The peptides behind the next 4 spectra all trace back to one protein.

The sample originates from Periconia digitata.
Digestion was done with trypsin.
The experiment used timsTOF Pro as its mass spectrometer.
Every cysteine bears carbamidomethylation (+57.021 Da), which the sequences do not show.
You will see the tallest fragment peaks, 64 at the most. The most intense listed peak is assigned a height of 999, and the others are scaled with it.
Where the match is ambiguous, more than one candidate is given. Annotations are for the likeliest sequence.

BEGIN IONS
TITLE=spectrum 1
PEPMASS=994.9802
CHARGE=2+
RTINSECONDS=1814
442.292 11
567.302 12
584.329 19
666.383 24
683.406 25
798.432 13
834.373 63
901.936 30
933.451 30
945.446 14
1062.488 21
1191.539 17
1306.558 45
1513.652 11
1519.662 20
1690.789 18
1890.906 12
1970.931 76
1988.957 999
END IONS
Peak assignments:
- b6, 584.33
- b7-NH3, 666.38
- b7, 683.41
- b8, 798.43
- y7, 834.37
- y16++, 901.94
- y8, 933.45
- y17++, 945.45
- y9, 1062.49
- y10, 1191.54
- y11, 1306.56
- y13, 1519.66
- prec, 1988.96
Sequences that fit:
  VSLGLNVDEEVETEQEAK: 99%

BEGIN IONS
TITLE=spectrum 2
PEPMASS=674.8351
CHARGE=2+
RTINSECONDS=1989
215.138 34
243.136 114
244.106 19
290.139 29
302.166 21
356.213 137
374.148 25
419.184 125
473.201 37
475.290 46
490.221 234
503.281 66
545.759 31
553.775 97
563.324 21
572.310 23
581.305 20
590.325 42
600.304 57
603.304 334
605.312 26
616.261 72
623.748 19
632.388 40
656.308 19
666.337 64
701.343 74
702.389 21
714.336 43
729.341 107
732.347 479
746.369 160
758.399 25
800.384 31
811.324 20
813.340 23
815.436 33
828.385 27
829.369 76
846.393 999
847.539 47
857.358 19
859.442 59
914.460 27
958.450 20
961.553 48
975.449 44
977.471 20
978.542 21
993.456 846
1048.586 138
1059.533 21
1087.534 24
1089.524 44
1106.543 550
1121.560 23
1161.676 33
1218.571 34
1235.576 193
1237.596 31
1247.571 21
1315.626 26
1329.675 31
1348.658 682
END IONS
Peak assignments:
- a2, 215.14
- b2, 243.14
- y2, 290.14
- b3, 356.21
- y3, 419.18
- y4-NH3, 473.20
- a4, 475.29
- y4, 490.22
- b4, 503.28
- y9++, 553.78
- b5-NH3, 600.30
- y5, 603.30
- prec-NH3++, 666.34
- y6-H2O, 714.34
- b6-NH3, 729.34
- y6, 732.35
- b6, 746.37
- y7-H2O, 828.39
- y7-NH3, 829.37
- y7, 846.39
- b7, 859.44
- y8-H2O, 975.45
- y8, 993.46
- b9, 1059.53
- y9-NH3, 1089.52
- y9, 1106.54
- y10-NH3, 1218.57
- y10, 1235.58
- prec, 1348.66
Sequences that fit:
  LELFNEIAEDR: 99%

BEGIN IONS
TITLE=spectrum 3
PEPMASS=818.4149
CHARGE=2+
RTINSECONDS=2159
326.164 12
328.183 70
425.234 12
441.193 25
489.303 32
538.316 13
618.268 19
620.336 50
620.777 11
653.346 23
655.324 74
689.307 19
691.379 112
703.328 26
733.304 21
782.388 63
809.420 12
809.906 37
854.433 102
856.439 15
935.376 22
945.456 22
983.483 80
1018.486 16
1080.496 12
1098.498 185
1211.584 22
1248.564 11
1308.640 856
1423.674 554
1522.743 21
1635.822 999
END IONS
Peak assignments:
- b3, 328.18
- b4, 425.23
- internal DPID, 441.19
- y4, 489.30
- b5, 538.32
- internal PIDEY, 618.27
- y5, 620.34
- b6, 653.35
- internal PIDEYA, 689.31
- y6, 691.38
- y12-H2O++, 703.33
- b7, 782.39
- prec-H2O++, 809.42
- prec-NH3++, 809.91
- y7, 854.43
- b8, 945.46
- y8, 983.48
- y9-H2O, 1080.50
- y9, 1098.50
- y10, 1211.58
- b11, 1248.56
- y11, 1308.64
- y12, 1423.67
- y13, 1522.74
- prec, 1635.82
Sequences that fit:
  LVDPIDEYAMTQLK: 99%

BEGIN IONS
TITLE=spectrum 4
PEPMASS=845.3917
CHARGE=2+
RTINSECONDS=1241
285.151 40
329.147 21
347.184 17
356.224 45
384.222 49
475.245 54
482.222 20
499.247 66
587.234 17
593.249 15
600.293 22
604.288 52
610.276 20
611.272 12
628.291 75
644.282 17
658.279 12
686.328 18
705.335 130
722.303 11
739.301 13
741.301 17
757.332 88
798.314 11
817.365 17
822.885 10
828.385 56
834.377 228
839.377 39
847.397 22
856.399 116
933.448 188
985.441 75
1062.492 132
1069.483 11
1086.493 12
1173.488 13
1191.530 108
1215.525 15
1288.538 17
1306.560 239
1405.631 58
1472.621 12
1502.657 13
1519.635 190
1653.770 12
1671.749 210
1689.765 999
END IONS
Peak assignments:
- b3, 285.15
- y3, 347.18
- a4, 356.22
- b4, 384.22
- y4, 475.25
- b5-NH3, 482.22
- b5, 499.25
- a6, 600.29
- y5, 604.29
- b6-H2O, 610.28
- b6-NH3, 611.27
- b6, 628.29
- y6, 705.34
- b7, 757.33
- y7-NH3, 817.37
- y7, 834.38
- b8-NH3, 839.38
- b8, 856.40
- y8, 933.45
- b9, 985.44
- y9, 1062.49
- b10, 1086.49
- y10, 1191.53
- b11, 1215.53
- y11-H2O, 1288.54
- y11, 1306.56
- y12, 1405.63
- b13, 1472.62
- y13-NH3, 1502.66
- prec, 1689.77
Sequences that fit:
  GLNVDEEVETEQEAK: 99%

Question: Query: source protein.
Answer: Histidine kinase/HSP90-like ATPase domain-containing protein (PDIGIT_LOCUS8746, A0A9W4XS87).

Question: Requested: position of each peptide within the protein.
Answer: LELFNEIAEDR (395-405), LVDPIDEYAMTQLK (495-508), VSLGLNVDEEVETEQEAK (666-683), GLNVDEEVETEQEAK (669-683).

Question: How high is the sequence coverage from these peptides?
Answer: 6% (43 of 702 residues).